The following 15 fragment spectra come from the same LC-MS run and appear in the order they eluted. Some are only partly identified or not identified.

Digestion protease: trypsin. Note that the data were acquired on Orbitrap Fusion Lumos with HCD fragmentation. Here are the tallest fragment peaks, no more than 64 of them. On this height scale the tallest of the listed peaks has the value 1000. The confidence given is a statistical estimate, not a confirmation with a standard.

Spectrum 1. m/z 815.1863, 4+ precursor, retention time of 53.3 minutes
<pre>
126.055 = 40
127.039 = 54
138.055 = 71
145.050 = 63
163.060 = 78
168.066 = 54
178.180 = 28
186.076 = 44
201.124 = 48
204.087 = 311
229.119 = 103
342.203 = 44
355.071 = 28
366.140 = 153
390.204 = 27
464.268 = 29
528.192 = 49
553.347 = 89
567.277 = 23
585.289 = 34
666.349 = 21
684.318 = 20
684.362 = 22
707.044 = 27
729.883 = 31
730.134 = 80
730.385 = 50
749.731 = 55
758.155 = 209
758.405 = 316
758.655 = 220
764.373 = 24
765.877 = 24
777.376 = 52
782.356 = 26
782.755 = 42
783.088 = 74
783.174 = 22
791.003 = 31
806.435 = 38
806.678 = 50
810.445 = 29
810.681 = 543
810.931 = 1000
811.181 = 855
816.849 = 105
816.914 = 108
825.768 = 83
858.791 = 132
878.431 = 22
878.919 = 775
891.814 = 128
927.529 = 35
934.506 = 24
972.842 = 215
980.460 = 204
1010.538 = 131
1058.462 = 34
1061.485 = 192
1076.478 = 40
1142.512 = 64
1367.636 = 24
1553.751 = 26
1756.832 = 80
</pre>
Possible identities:
  EVIN[Deamidated]QVVEVGAPVTHKGDESGLAPTTEVKPR, low, 55%
  EVINQ[Deamidated]VVEVGAPVTHKGDESGLAPTTEVKPR, very low, 35%
Positional isomers that this scan does not fully resolve.
Measured neutral mass: 3256.716 Da
Fragment assignments (first sequence): 201.12: a2, 229.12: b2, 342.20: b3, 464.27: y8^2, 567.28: b5-H2O, 585.29: b5, 666.35: b6-H2O, 684.36: b6, 707.04: y20^3, 729.88: y28^4, 730.13: y28^4 13C, 730.39: y28^4 13C2, 749.73: y22^3, 758.16: y29^4, 758.41: y29^4 13C, 758.66: y29^4 13C2, 782.76: y23^3, 783.09: y23^3 13C, 810.68: precursor-H2O^4, 810.93: precursor-NH3^4, 811.18: precursor-NH3^4 13C, 825.77: y24^3, 858.79: y25^3, 891.81: y26^3, 927.53: y8, 934.51: y27^3, 972.84: y28^3, 1010.54: y29^3

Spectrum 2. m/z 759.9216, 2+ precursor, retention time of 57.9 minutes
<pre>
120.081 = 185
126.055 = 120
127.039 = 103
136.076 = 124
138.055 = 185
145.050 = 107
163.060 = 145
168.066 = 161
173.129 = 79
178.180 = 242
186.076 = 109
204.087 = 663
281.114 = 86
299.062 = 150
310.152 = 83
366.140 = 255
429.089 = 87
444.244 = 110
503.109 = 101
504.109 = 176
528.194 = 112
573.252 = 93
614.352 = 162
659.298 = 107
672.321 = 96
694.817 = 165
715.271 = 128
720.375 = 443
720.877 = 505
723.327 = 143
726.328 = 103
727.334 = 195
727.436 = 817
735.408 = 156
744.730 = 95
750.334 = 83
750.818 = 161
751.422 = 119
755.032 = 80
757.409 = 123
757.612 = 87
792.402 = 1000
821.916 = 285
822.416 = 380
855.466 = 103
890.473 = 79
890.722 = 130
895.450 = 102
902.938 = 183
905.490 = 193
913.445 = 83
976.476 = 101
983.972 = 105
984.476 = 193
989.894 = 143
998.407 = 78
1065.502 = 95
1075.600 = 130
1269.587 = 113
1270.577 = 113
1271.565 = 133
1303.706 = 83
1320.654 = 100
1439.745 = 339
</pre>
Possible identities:
  SKDIGLIPAINSPGH, low, 60%
Measured neutral mass: 1517.829 Da
Fragment assignments: 310.15: y3, 444.24: b4, 614.35: b6, 727.44: b7, 792.40: y8, 905.49: y9, 1075.60: y11, 1303.71: y13

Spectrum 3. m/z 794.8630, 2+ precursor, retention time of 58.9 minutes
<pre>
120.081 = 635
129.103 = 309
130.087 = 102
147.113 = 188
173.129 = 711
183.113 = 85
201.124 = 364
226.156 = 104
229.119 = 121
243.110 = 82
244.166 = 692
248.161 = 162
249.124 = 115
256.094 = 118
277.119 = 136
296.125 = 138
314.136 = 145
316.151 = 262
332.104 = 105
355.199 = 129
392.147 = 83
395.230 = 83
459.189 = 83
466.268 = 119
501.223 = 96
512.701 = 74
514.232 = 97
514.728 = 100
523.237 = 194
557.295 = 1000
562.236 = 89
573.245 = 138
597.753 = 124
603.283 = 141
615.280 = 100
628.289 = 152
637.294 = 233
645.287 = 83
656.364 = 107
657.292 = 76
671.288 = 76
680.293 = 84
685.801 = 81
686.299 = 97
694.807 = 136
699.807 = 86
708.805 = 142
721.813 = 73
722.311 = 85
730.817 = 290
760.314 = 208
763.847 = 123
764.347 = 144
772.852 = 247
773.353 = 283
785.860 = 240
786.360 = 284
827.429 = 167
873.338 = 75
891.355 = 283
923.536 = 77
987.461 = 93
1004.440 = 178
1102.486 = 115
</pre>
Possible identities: none found
Measured neutral mass: 1587.711 Da

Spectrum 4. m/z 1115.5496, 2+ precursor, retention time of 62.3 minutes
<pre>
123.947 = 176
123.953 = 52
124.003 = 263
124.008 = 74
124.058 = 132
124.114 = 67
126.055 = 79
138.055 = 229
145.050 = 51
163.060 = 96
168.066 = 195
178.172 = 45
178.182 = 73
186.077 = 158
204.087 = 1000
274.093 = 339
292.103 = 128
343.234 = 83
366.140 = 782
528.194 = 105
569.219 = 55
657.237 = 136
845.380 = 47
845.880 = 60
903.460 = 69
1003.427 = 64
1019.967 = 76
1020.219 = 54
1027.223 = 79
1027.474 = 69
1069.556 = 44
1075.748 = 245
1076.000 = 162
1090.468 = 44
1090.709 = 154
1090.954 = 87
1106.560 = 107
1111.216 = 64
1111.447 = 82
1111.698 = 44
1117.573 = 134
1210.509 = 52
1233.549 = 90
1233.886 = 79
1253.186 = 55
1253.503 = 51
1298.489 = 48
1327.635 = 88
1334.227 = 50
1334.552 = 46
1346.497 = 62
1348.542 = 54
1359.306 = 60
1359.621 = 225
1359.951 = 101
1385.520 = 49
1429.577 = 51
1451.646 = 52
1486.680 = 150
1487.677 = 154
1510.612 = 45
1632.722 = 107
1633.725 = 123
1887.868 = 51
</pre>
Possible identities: not identified
Measured neutral mass: 2229.085 Da

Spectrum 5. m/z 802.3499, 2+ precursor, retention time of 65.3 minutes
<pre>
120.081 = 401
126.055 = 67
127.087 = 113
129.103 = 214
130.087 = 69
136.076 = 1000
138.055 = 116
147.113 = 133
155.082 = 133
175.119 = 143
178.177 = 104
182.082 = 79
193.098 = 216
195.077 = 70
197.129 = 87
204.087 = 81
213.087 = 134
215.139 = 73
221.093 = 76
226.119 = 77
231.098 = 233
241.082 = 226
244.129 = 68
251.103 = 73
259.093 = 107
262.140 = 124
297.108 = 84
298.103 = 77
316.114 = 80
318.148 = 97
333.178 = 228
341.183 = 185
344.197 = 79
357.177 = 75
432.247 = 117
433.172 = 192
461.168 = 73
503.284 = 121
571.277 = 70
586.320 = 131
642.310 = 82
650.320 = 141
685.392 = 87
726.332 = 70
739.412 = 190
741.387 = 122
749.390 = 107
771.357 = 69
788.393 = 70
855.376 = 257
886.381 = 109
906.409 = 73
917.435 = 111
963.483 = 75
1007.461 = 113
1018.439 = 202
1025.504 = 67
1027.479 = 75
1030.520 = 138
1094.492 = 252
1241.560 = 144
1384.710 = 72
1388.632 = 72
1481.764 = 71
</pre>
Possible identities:
  HFANANAEYFAADY, moderate, 80%
Measured neutral mass: 1602.685 Da
Fragment assignments: 120.08: F immonium, 136.08: Y immonium, 182.08: y1, 297.11: y2, 726.33: b7, 855.38: b8, 1018.44: b9

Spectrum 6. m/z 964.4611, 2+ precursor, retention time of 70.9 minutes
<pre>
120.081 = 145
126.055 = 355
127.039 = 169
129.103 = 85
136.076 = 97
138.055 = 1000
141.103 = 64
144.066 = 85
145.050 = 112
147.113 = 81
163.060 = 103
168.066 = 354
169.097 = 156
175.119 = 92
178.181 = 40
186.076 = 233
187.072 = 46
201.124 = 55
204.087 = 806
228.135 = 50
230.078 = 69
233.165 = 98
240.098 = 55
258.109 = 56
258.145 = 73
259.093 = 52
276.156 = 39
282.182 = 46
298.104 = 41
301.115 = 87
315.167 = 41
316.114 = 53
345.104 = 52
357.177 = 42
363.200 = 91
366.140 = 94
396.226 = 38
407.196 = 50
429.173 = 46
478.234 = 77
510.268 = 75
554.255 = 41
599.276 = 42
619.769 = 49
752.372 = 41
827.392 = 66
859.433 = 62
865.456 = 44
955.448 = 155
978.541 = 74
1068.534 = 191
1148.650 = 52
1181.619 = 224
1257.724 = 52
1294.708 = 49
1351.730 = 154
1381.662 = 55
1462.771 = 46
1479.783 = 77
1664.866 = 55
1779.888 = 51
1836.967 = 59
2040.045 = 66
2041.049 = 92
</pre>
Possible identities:
  PAINSPGHM[Oxidation]DAMLVAMEK, low, 60%
  PAINSPGHMDAM[Oxidation]LVAMEK, very low, 20%
  PAINSP[Oxidation]GHMDAMLVAMEK, very low, 10%
Positional isomers that this scan does not fully resolve.
Measured neutral mass: 1926.908 Da
Fragment assignments (first sequence): 129.10: y1-H2O, 141.10: a2, 147.11: y1, 169.10: b2, 258.15: y2-H2O, 276.16: y2, 282.18: b3, 396.23: b4, 407.20: y3, 478.23: y4, 554.26: b11^2, 619.77: b12^2, 955.45: precursor-H2O^2, 1381.66: y13-CH4SO

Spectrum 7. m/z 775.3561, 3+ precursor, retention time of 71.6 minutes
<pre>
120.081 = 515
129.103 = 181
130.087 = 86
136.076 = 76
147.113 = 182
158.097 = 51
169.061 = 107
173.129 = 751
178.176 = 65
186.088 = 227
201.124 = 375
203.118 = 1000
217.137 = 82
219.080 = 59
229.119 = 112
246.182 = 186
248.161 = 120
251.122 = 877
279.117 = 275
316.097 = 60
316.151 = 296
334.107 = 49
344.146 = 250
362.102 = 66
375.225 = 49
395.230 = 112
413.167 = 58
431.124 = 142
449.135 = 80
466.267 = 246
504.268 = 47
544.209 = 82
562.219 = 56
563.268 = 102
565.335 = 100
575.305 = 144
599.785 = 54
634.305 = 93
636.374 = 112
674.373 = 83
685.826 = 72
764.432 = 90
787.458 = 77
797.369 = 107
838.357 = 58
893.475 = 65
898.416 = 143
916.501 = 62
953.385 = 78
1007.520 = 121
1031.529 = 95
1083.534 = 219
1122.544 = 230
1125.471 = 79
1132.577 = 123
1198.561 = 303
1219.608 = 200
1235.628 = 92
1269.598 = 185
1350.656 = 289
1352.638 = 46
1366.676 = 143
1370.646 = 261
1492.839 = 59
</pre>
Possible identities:
  FMLDDMSITAN[Deamidated]GKTYASDDVK selected as M+1, high, 90%
Bond coverage: 11 of 20; Measured neutral mass: 2323.046 Da (M+1 peak); Order not fixed by the main ion series: F1-M2, L3-I8, G12-K13, S17-D19
Fragment assignments: 120.08: F immonium, 129.10: y1-H2O, 130.09: y1-NH3, 136.08: Y immonium, 147.11: y1, 246.18: y2, 251.12: a2, 279.12: b2, 316.10: int DMS-H2O, 334.11: int DMS, 344.15: int LDD, 362.10: int DDM, 449.14: int DDMS, 563.27: y5, 599.79: y11^2, 634.31: y6, 685.83: y13^2, 797.37: y7, 898.42: y8, 1083.53: y10, 1198.56: y11, 1269.60: y12, 1352.64: y13-H2O, 1370.65: y13

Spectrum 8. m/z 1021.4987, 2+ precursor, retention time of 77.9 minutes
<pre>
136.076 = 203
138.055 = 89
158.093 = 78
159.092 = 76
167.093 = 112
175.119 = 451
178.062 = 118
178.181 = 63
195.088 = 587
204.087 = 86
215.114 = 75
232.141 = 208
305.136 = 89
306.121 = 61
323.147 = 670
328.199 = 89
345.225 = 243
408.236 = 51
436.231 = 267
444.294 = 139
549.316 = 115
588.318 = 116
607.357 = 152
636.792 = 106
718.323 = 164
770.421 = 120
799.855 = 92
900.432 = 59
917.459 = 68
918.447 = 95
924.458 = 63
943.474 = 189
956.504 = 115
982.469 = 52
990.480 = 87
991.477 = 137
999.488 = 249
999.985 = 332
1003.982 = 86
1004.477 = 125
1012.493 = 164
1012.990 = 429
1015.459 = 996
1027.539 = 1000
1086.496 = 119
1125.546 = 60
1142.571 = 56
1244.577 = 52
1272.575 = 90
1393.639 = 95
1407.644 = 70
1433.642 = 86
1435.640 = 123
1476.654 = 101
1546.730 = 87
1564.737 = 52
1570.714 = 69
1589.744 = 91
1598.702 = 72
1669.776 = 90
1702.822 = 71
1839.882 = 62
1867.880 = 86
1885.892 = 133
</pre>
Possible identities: unassigned
Measured neutral mass: 2040.983 Da

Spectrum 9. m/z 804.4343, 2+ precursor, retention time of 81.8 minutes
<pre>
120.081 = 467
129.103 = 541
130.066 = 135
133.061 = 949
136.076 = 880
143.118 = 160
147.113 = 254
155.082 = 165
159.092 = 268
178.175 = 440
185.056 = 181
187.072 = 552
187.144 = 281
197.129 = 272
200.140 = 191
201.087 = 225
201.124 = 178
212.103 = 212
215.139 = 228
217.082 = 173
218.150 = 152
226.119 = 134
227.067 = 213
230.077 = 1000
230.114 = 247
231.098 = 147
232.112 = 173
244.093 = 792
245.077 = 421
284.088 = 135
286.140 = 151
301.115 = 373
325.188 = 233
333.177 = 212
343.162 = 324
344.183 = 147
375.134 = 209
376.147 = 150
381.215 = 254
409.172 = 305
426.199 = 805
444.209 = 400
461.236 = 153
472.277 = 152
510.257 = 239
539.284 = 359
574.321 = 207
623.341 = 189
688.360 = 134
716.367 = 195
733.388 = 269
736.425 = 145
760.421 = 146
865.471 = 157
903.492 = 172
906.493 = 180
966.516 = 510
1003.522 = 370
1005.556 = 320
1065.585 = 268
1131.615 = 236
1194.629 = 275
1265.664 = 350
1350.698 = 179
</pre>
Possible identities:
  LTQAEVTELIEYAK, very high, 99%
Error: +5.4 ppm; Bond coverage: 12 of 13; Measured neutral mass: 1606.854 Da; Order not fixed by the main ion series: L1-T2
Fragment assignments: 129.10: y1-H2O, 136.08: Y immonium, 147.11: y1, 187.14: a2, 197.13: b2-H2O, 200.14: y2-H2O, 201.12: y2-NH3, 215.14: b2, 218.15: y2, 325.19: b3-H2O, 344.18: int TEL, 381.22: y3, 510.26: y4, 623.34: y5, 688.36: y12-H2O^2, 736.43: y6, 865.47: y7, 966.52: y8, 1065.59: y9, 1194.63: y10, 1265.66: y11

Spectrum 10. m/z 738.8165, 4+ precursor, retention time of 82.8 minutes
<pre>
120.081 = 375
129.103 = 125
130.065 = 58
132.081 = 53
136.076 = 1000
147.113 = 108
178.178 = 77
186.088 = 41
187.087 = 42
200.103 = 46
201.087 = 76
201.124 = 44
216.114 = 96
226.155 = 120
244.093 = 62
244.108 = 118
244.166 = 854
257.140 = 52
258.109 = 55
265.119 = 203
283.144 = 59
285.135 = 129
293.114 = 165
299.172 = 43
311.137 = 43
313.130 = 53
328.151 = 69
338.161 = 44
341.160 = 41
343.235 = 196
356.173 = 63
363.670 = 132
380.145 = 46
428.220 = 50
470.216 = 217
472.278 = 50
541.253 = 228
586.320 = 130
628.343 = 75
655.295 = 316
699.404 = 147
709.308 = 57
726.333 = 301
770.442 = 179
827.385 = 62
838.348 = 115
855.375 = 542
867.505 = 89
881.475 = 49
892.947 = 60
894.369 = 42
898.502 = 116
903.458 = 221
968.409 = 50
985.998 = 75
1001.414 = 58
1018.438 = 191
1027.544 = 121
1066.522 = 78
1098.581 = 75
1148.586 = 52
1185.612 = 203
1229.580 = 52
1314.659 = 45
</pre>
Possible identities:
  HFANANAEYFAADYESAEQALNEVPK with an iron(III) ion in place of three protons (+52.911 Da); the site is not settled, high, 90%
Measured neutral mass: 2951.237 Da
Fragment assignments: 120.08: F immonium, 129.10: y1-H2O, 136.08: Y immonium, 147.11: y1, 186.09: int AN, 200.10: int QA, 201.09: int AE, 226.16: y2-H2O, 244.09: int NE, 244.17: y2, 257.14: a2, 258.11: int EQ, 265.12: int EY-CO, 283.14: int YF-CO, 285.14: b2, 293.11: int EY, 299.17: int ALN, 311.14: int YF, 328.15: b6^2, 338.16: b3-H2O, 343.24: y3, 356.17: b3, 363.67: b7^2, 380.15: int YES, 470.22: b4, 472.28: y4, 541.25: b5, 586.32: y5, 655.30: b6, 699.40: y6, 709.31: b7-NH3, 726.33: b7, 770.44: y7, 827.39: a8, 838.35: b8-NH3, 855.38: b8, 881.48: y8-NH3, 894.37: y16^2, 898.50: y8, 1001.41: b9-NH3, 1018.44: b9, 1027.54: y9, 1098.58: y10, 1185.61: y11, 1314.66: y12

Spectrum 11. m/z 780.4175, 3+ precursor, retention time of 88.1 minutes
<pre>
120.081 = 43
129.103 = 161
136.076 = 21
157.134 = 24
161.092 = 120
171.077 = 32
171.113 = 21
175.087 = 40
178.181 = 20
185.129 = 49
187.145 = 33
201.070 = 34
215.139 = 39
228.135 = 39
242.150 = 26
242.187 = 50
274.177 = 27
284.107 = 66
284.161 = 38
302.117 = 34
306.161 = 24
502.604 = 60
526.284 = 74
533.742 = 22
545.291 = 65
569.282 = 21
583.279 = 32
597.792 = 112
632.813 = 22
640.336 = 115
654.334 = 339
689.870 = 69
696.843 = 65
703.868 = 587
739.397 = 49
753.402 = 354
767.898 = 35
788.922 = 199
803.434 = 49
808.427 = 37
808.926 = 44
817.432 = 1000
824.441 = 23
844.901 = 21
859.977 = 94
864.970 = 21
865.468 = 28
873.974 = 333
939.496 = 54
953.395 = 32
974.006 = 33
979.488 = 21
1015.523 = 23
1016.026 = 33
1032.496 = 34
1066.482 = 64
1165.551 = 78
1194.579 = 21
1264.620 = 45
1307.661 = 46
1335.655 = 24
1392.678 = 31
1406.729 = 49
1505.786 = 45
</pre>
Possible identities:
  KLPETGTHDSAGLVVAGLMSTLAA, very high, 99%
Error: +4.5 ppm; Bond coverage: 13 of 23; Measured neutral mass: 2338.231 Da; Order not fixed by the main ion series: K1-L2, P3-D9, S10-A11, S20-T21
Fragment assignments: 157.13: int LA-CO, 161.09: y2, 171.11: int GL, 185.13: int LA, 187.15: int TL-CO, 215.14: int TL, 228.14: int VAG, 242.15: int AGL, 242.19: b2, 274.18: y3, 569.28: b11^2, 597.79: b12^2, 654.33: b13^2, 703.87: b14^2, 753.40: b15^2, 788.92: b16^2, 808.43: b17-H2O^2, 808.93: b17-NH3^2, 817.43: b17^2, 864.97: b18-H2O^2, 865.47: b18-NH3^2, 873.97: b18^2, 939.50: b19^2, 974.01: b20-H2O^2, 979.49: b9, 1194.58: b12, 1307.66: b13, 1406.73: b14, 1505.79: b15

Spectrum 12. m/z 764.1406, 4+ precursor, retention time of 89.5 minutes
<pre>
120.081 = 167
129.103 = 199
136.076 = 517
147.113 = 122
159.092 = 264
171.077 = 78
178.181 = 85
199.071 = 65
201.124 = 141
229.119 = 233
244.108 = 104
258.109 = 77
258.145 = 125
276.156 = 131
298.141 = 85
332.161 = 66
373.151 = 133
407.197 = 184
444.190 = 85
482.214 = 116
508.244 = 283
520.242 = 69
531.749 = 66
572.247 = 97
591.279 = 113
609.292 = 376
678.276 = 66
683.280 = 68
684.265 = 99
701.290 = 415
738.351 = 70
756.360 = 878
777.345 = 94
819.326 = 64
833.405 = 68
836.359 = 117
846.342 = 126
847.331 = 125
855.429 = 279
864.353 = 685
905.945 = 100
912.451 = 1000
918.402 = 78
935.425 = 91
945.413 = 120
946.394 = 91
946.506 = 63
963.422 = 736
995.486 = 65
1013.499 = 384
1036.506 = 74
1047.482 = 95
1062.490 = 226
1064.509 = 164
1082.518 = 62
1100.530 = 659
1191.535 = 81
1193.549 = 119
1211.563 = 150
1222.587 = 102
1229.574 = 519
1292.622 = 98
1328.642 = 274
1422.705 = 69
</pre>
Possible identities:
  TKYPEVDLPTVGSMLSIWADRPSAEYK, moderate, 80%
  TKYPEVDLPTVGSMLSIWADRPSAYEK, very low, 10%
The order of two neighbouring residues is in doubt.
Measured neutral mass: 3052.533 Da
Fragment assignments (first sequence): 129.10: y1-H2O, 136.08: Y immonium, 147.11: y1, 159.09: W immonium, 833.41: b7, 855.43: y23^3, 905.95: y16^2, 1036.51: y9, 1222.59: y10, 1422.71: y12

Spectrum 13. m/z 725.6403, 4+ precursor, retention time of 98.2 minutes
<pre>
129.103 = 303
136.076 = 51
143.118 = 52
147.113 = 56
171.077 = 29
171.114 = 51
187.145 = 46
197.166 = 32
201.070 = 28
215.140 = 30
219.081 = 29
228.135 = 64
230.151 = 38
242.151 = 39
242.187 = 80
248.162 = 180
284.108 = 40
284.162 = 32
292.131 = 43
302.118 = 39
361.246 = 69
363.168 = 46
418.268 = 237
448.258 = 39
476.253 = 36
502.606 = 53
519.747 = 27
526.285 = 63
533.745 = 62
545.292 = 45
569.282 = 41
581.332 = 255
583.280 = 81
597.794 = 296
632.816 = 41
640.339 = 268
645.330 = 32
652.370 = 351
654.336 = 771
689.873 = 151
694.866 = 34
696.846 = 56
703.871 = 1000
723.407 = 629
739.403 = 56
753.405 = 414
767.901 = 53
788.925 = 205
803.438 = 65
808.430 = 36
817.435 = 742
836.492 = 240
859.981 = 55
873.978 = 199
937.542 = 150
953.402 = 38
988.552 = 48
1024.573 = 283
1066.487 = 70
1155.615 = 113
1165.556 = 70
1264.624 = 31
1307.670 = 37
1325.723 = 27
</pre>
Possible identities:
  KLPETGTHDSAGLVVAGLM[Oxidation]S[Dehydrated]TLAAYGLTK, high, 85%
  KLPETGTHDSAGLVVAGLM[Oxidation]ST[Dehydrated]LAAYGLTK, very low, 5%
Positional isomers that this scan does not fully resolve.
Error: +5.5 ppm; Bond coverage: 18 of 28; Measured neutral mass: 2898.532 Da; Order not fixed by the main ion series: K1-L2, P3-A11, M19-S20
Fragment assignments (first sequence): 129.10: y1-H2O, 136.08: Y immonium, 143.12: int GL-CO, 147.11: y1, 171.08: int S[Dehydrated]T, 171.11: int GL, 187.15: int TL-CO, 215.14: int TL, 228.14: int VAG, 230.15: y2-H2O, 242.15: int AGL, 242.19: b2, 248.16: y2, 284.16: int S[Dehydrated]TL, 292.13: int AYG, 361.25: y3, 363.17: int AAYG, 418.27: y4, 502.61: b15^3, 526.29: b16^3, 545.29: b17^3, 569.28: b11^2, 581.33: y5, 597.79: b12^2, 645.33: b13-H2O^2, 652.37: y6, 654.34: b13^2, 694.87: b14-H2O^2, 703.87: b14^2, 723.41: y7, 753.41: b15^2, 788.93: b16^2, 808.43: b17-H2O^2, 817.44: b17^2, 836.49: y8, 873.98: b18^2, 937.54: y9, 988.55: y10-H2O, 1307.67: b13

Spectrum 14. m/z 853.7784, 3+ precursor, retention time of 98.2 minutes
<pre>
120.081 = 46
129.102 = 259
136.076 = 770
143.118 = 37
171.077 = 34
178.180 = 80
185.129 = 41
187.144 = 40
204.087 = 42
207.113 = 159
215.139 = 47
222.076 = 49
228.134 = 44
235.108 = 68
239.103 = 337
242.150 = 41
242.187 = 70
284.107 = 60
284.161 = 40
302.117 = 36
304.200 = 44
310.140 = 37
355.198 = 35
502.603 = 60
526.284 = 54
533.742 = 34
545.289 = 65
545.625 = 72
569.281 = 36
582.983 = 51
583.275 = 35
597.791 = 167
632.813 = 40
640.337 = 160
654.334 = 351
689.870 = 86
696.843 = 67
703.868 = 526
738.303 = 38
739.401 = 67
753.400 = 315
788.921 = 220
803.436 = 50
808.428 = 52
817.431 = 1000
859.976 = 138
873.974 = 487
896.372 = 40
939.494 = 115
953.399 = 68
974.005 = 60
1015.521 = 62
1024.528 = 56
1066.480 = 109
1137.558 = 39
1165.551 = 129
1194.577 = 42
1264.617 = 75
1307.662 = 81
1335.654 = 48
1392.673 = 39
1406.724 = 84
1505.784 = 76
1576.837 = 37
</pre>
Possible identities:
  KLPETGTHDSAGLVVAGLMSTLAAYG, high, 90%
Error: +3.3 ppm; Bond coverage: 12 of 25; Measured neutral mass: 2558.313 Da; Order not fixed by the main ion series: K1-L2, P3-A11, S20-A23, Y25-G26
Fragment assignments: 136.08: Y immonium, 185.13: int LA, 187.14: int TL-CO, 207.11: int AY-CO, 215.14: int TL, 228.13: int VAG, 235.11: int AY, 239.10: y2, 242.15: int AGL, 242.19: b2, 310.14: y3, 355.20: b7-H2O^2, 569.28: b11^2, 597.79: b12^2, 654.33: b13^2, 703.87: b14^2, 753.40: b15^2, 788.92: b16^2, 808.43: b17-H2O^2, 817.43: b17^2, 873.97: b18^2, 939.49: b19^2, 974.01: b20-H2O^2, 1024.53: b21-H2O^2, 1137.56: b11, 1194.58: b12, 1307.66: b13, 1406.72: b14, 1505.78: b15, 1576.84: b16

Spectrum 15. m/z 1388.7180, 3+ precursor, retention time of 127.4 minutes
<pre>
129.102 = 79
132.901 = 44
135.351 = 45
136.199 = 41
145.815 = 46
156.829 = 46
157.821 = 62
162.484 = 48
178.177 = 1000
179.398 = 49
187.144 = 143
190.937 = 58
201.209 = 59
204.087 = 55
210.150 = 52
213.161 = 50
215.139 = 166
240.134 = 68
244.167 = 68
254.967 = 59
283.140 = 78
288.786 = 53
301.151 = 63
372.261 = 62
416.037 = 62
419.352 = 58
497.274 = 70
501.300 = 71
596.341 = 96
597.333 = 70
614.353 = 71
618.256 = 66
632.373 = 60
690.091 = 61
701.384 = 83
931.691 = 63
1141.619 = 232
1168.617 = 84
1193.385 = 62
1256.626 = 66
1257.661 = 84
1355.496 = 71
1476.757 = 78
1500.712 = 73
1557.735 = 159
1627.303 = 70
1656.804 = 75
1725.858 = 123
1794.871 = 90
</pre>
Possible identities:
  TLVNSVVAQEAVTQIVEVGTMVTHVGDEN[Deamidated]GQAAIAEEKPK selected as M+1, high, 90%
Bond coverage: 12 of 39; Measured neutral mass: 4163.132 Da (M+1 peak); Order not fixed by the main ion series: T1-L2, V3-V6, A8-V12, T13-H24, D27-N29, G30-I34, A35-E36, P39-K40
Fragment assignments: 129.10: y1-H2O, 187.14: a2, 215.14: b2, 244.17: y2, 283.14: int VNS-H2O, 301.15: int VNS, 372.26: y3, 497.27: b5-H2O, 501.30: y4, 596.34: b6-H2O, 597.33: b6-NH3, 614.35: b6, 701.38: y6, 1141.62: y11, 1476.76: y28^2, 1500.71: y14, 1557.74: y15, 1656.80: y16, 1725.86: y33^2